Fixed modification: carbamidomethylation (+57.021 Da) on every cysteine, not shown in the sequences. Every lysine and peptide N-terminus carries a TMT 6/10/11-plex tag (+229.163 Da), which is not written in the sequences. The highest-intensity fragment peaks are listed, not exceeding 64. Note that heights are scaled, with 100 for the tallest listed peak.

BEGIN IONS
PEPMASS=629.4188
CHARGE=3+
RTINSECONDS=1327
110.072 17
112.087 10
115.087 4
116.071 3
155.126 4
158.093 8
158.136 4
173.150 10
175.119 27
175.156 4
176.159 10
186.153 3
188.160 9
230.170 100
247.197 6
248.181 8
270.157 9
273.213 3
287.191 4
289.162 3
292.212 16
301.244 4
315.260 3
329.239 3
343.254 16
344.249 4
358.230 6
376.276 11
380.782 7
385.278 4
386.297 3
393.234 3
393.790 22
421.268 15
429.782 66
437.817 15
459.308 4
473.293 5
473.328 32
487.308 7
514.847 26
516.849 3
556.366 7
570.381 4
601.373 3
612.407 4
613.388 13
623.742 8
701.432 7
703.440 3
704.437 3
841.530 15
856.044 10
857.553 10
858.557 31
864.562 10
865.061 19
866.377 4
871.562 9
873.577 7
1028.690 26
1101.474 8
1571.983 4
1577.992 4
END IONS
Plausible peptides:
1. RKDPTKPK	likely, 80%
Peak labels: R-NH3 immonium at 112.09 | cleaved tag at 230.17 | y1 at 376.28 | b3-NH3(2+) at 421.27 | b3(2+) at 429.78 | y2 at 473.33 | y5(2+) at 514.85 | internal PTK at 556.37 | p-NH3(3+) at 623.74 | b3-NH3 at 841.53 | b3 at 858.56 | y5 at 1028.69

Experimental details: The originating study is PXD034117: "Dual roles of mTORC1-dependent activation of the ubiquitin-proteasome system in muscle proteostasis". Sample species: Mus musculus. Experimental condition: material: skeletal muscle. Protein cleavage by trypsin. Source instrument: Q Exactive HF.